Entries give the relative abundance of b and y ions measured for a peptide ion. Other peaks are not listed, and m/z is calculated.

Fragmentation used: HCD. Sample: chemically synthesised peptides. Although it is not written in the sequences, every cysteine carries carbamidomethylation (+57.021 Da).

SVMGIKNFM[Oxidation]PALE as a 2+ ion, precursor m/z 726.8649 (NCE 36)
148.060;47 y1
187.108;96 b2
261.145;100 y2
318.148;10 b3
332.182;12 y3
375.170;45 b4
429.234;82 y4
439.234;2 b8 2+
488.254;13 b5
512.751;9 b9 2+
576.270;6 y5
616.349;6 b6
723.338;3 y6
730.392;26 b7
877.460;51 b8
1024.495;43 b9
1135.582;3 y10
1192.585;4 b11
1266.622;3 y11

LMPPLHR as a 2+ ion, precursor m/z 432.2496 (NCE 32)
175.119;20 y1
245.132;4 b2
261.661;31 y4 2+
310.187;100 y5 2+
425.262;4 y3
522.315;66 y4
619.367;86 y5

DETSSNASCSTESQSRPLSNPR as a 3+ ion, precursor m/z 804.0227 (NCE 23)
245.077;31 b2
346.124;18 b3
433.157;4 b4
463.762;4 y8 2+
520.189;2 b5
527.791;2 y9 2+
571.307;7 y10 2+
634.231;3 b6
635.829;5 y11 2+
683.383;3 y6
686.352;7 y12 2+
705.269;14 b7
729.868;17 y13 2+
809.884;41 y14 2+
853.400;100 y15 2+
888.918;52 y16 2+
945.940;54 y17 2+
989.456;47 y18 2+
1032.972;48 y19 2+
1083.496;34 y20 2+

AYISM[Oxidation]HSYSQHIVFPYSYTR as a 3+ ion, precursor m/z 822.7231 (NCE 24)
175.119;32 y1
235.108;27 b2
641.833;15 y10 2+
661.285;90 b11 2+
717.827;87 b12 2+
767.361;81 b13 2+
786.378;83 y6
840.896;29 b14 2+
933.446;93 y7
1032.515;100 y8
1059.989;54 y17 2+
1116.531;15 y18 2+
1145.599;20 y9

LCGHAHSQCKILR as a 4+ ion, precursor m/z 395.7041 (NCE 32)
175.119;41 y1
288.203;30 y2
345.210;11 y5 2+
371.538;9 y9 3+
401.287;43 y3
417.224;43 y10 3+
436.231;29 y11 3+
452.755;24 y7 2+
489.575;100 y12 3+
521.285;41 y8 2+
529.382;17 y4
556.803;48 y9 2+
625.333;14 y10 2+
653.844;7 y11 2+
689.413;29 y5
817.471;12 y6
904.503;24 y7

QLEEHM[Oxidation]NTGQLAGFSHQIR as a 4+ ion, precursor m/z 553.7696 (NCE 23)
175.119;3 y1
242.150;12 b2
277.164;3 y4 2+
288.203;2 y2
320.680;6 y5 2+
343.526;2 y9 3+
386.212;7 y10 3+
392.668;2 b6 2+
394.214;6 y6 2+
405.219;3 y11 3+
416.262;7 y3
422.725;28 y7 2+
438.902;6 y12 3+
458.243;75 y8 2+
500.214;3 b8 2+
514.785;92 y9 2+
525.928;12 y14 3+
528.724;9 b9 2+
571.614;11 y15 3+
578.815;37 y10 2+
592.754;7 b10 2+
607.325;100 y11 2+
614.629;18 y16 3+
640.353;8 y5
657.643;71 y17 3+
657.849;16 y12 2+
695.337;20 y18 3+
713.325;2 b13 2+
714.871;12 y13 2+
788.388;6 y14 2+
844.442;18 y7
915.480;9 y8
1028.564;2 y9

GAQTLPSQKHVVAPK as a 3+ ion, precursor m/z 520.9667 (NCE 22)
129.066;14 b2
147.113;1 y1
244.166;3 y2
257.124;11 b3
315.203;2 y3
325.703;2 y6 2+
358.172;7 b4
389.750;1 y7 2+
414.271;2 y4
453.780;1 y8 2+
471.256;9 b5
497.296;2 y9 2+
513.340;2 y5
524.780;2 b10 2+
545.822;100 y10 2+
574.315;3 b11 2+
602.364;28 y11 2+
623.849;1 b12 2+
650.398;2 y6
652.888;77 y12 2+
659.367;3 b13 2+
716.917;24 y13 2+
778.493;1 y7
1090.637;1 y10

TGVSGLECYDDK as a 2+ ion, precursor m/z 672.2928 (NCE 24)
147.113;15 y1
159.076;30 b2
258.145;54 b3
262.140;15 y2
345.177;24 b4
377.167;10 y3
402.198;6 b5
515.282;12 b6
540.230;9 y4
543.724;17 y9 2+
593.258;28 y10 2+
621.769;6 y11 2+
644.325;18 b7
700.261;17 y5
942.387;16 y7
999.409;49 y8
1086.441;100 y9
1185.509;7 y10

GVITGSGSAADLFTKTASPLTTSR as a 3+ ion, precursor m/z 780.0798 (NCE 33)
157.097;25 b2
175.119;11 y1
262.151;6 y2
270.181;33 b3
337.695;4 y6 2+
363.199;10 y3
371.229;23 b4
381.211;1 y7 2+
428.250;2 b5
464.246;14 y4
531.301;5 y10 2+
577.330;6 y5
581.825;6 y11 2+
655.359;7 y12 2+
674.383;59 y6
711.901;15 y13 2+
761.415;52 y7
769.415;13 y14 2+
801.410;1 b10
804.933;16 y15 2+
832.452;54 y8
840.452;15 y16 2+
883.968;13 y17 2+
912.479;23 y18 2+
933.500;100 y9
955.995;24 y19 2+
984.505;63 y20 2+
1035.029;54 y21 2+
1061.595;47 y10
1082.560;2 b23 2+
1091.571;7 y22 2+
1162.643;67 y11
1309.711;56 y12
1422.795;21 y13
1537.822;15 y14
1608.859;8 y15
1679.896;2 y16

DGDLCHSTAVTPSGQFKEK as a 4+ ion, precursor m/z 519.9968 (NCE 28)
147.113;7 y1
173.056;18 b2
276.155;1 y2
288.083;19 b3
307.499;6 y8 3+
341.182;3 y9 3+
412.219;3 y7 2+
460.745;100 y8 2+
506.263;2 y14 3+
511.269;49 y9 2+
551.319;2 y4
559.607;16 y15 3+
560.803;7 y10 2+
596.322;10 y11 2+
597.302;14 y16 3+
635.644;9 y17 3+
646.846;3 y12 2+
736.399;11 y6
758.891;5 y14 2+
823.431;17 y7
920.484;41 y8
957.373;8 b9
1021.531;6 y9
1056.442;3 b10

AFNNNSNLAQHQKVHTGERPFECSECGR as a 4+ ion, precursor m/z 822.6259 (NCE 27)
175.119;7 y1
219.113;60 b2
333.156;21 b3
392.171;10 y3
447.199;16 b4
561.242;15 b5
574.576;11 y14 3+
649.274;8 y10 2+
716.354;11 b19 3+
738.669;28 y18 3+
742.306;29 y12 2+
781.355;15 y19 3+
792.830;28 y13 2+
842.729;22 y21 3+
861.360;58 y14 2+
875.401;10 b8
880.743;55 y22 3+
909.754;82 y23 3+
947.768;70 y24 3+
985.783;76 y25 3+
1019.454;17 b26 3+
1023.797;100 y26 3+
1038.971;13 y17 2+

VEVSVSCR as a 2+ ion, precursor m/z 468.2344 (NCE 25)
175.119;1 y1
229.118;85 b2
261.129;1 y4 2+
304.645;1 y5 2+
328.187;9 b3
335.150;2 y2
354.179;8 y6 2+
415.219;3 b4
418.700;1 y7 2+
422.182;22 y3
514.287;1 b5
521.250;16 y4
608.282;70 y5
707.350;100 y6
836.393;15 y7

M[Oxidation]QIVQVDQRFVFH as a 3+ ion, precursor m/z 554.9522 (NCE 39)
156.077;100 y1
276.101;18 b2
303.145;21 y2
353.195;1 y5 2+
389.185;12 b3
402.214;2 y3
417.224;13 y6 2+
474.738;2 y7 2+
488.254;2 b4
524.272;3 y8 2+
549.282;2 y4
557.787;1 b9 2+
588.301;4 y9 2+
616.312;1 b5
637.836;3 y10 2+
694.378;1 y11 2+
705.383;1 y5
833.442;11 y6
948.469;7 y7
1047.537;6 y8
1175.596;4 y9
1274.664;1 y10

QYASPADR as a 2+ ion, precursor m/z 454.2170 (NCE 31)
175.119;36 y1
229.622;37 y4 2+
273.138;6 y5 2+
290.146;4 y2
292.129;6 b2
361.183;12 y3
363.166;4 b3
458.236;100 y4
545.268;51 y5
616.305;95 y6
733.315;1 b7
779.368;12 y7